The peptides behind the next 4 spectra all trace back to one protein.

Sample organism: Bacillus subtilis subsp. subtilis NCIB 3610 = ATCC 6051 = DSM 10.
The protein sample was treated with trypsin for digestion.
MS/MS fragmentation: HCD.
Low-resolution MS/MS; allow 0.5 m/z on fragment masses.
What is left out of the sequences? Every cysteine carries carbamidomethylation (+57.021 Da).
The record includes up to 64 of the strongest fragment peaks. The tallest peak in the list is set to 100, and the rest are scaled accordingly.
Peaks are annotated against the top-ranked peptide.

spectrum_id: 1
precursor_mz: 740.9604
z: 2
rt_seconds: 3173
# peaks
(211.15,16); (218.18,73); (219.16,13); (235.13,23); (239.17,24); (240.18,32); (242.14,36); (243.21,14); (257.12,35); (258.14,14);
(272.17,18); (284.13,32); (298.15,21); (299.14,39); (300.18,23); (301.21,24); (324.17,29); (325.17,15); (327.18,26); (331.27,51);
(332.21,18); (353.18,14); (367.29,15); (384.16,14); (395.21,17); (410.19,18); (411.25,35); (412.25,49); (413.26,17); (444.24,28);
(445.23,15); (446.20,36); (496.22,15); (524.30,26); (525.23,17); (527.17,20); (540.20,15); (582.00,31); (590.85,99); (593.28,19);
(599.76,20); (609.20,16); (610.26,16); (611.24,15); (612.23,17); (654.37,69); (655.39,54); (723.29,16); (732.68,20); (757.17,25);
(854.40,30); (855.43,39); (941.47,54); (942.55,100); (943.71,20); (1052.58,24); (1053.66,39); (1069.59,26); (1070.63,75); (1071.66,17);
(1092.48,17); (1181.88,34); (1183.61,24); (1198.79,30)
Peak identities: 218.18: y2, 654.37: y6, 941.47: y9, 331.27: y3, 412.25: b4, 284.13: b3, 854.40: y8, 444.24: y4, 1069.59: y10, 1052.58: y10-NH3, 413.26: b4 iso1, 395.21: b4-NH3, 723.29: b7-NH3 or y7-H2O, 609.20: b6-H2O, 540.20: b5, 384.16: a4
Best match: IGIQQSLSPLLIAK
Match confidence: confident
Also possible: nothing close

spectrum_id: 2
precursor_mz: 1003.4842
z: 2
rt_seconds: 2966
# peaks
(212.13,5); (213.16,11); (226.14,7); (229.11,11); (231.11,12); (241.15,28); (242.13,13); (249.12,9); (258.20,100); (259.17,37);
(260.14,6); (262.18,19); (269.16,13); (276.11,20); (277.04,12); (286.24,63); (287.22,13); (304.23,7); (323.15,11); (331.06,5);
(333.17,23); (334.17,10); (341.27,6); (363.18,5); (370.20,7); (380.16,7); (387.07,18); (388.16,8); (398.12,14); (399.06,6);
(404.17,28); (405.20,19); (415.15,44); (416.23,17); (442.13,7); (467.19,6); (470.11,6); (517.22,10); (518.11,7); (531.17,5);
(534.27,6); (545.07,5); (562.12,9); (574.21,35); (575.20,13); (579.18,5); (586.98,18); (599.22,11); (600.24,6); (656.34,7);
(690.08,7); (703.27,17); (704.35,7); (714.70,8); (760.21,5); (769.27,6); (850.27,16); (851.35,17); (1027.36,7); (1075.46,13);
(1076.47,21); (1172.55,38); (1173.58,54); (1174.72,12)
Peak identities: 258.20: a2, 286.24: b2, 415.15: b3, 1172.55: y11, 574.21: y6, 404.17: y4, 333.17: y3, 262.18: y2, 586.98: y11^2, 387.07: a3 or y4-NH3, 703.27: y7, 416.23: b3 iso1, 850.27: y8, 398.12: b3-NH3, 575.20: y6 iso1, 1075.46: y10, 517.22: y5, 562.12: b4, 704.35: y7 iso1, 534.27: a4, 760.21: b6-NH3
Best match: WVEFQSGPPQFEGLAADK
Match confidence: confident
Also possible: nothing close

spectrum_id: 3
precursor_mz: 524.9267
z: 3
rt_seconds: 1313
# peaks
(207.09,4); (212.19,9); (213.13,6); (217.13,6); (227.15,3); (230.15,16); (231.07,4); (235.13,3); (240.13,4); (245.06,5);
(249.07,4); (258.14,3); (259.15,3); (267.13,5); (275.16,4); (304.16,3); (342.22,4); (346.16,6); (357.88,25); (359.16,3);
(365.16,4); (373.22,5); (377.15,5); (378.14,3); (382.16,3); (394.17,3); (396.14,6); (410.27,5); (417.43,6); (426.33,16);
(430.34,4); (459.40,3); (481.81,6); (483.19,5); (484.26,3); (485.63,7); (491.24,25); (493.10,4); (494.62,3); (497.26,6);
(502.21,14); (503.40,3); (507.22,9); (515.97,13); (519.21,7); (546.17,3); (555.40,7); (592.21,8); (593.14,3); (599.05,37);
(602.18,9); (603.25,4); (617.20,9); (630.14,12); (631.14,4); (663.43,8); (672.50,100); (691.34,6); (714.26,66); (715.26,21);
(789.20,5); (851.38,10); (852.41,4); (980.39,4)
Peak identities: 672.50: y11^2, 714.26: y6, 599.05: y10^2, 357.88: y6^2 or b9^3, 491.24: y8^2 or y12^3, 715.26: y6 iso1, 230.15: b2, 426.33: y7^2, 502.21: y4, 851.38: y7, 617.20: y5, 663.43: y11-H2O^2, 592.21: b10-NH3^2 or b10-H2O^2, 377.15: b3, 373.22: y3, 980.39: y8, 852.41: y7 iso1, 503.40: y4 iso1, 359.16: b3-H2O
Best match: TKFSEEHPDEVVR
Match confidence: confident
Also possible: nothing close

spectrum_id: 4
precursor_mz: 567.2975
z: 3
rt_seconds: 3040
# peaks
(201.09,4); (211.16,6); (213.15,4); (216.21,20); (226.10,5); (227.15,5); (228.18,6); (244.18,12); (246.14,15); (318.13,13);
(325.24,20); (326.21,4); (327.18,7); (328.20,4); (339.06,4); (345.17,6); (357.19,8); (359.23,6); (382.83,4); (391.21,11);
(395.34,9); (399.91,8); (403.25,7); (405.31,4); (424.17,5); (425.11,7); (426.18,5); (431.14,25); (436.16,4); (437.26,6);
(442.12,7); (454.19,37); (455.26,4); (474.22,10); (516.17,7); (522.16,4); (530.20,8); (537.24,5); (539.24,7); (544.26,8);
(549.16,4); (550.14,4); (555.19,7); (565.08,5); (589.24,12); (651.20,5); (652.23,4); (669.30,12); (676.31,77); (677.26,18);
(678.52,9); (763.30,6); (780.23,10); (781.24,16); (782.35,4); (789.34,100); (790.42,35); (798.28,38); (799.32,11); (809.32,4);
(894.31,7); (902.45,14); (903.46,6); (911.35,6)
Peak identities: 789.34: y7, 676.31: y6, 798.28: b7, 790.42: y7 iso1, 677.26: y6 iso1, 781.24: b7-NH3, 246.14: y2, 902.45: y8, 669.30: b6, 589.24: y5, 799.32: b7 iso1, 474.22: y4, 780.23: b7-H2O, 395.34: y7^2, 678.52: y12^2, 425.11: b4-NH3, 555.19: b5, 442.12: b4, 911.35: b8, 345.17: b3, 359.23: y3, 903.46: y8 iso1, 537.24: b5-H2O, 782.35: b7-NH3 iso1
Best match: NTEPLNEIISDDIVK
Match confidence: confident
Also possible: nothing close

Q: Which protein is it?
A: Putative aliphatic sulfonates-binding protein (ssuA, P40400).

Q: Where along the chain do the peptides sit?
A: IGIQQSLSPLLIAK (35-48), WVEFQSGPPQFEGLAADK (66-83), TKFSEEHPDEVVR (223-235), NTEPLNEIISDDIVK (275-289).

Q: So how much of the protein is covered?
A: The peptides include 60 of the 332 residues of the protein (18%).